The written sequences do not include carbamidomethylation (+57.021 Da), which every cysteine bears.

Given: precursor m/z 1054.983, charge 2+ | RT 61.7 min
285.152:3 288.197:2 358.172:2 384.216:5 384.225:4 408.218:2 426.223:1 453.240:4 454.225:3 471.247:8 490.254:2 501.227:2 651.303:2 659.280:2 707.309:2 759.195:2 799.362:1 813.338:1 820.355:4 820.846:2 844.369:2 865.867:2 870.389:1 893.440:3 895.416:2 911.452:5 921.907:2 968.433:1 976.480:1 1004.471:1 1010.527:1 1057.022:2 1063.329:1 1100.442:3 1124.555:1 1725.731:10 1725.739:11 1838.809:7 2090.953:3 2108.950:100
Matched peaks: 384.225 b4, 453.240 b5-H2O, 454.225 b5-NH3, 490.254 y4, 707.309 y6, 870.389 y7, 893.440 b9-H2O, 911.452 b9, 1010.527 b10, 1124.555 b11, 1725.739 y15, 1838.809 y16, 2108.950 precursor
Match: GNVISPDDLVNDYGCDSLR
Confidence in the match: probable, 90%
Molecular formula: C87H137N25O34S
Cleavages seen: 8 of 18
Measured neutral mass: 2107.951 Da
Residues whose order the peaks leave open: G1-V3, S5-L9, G14-C15, D16-R19

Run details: For digestion, trypsin was used.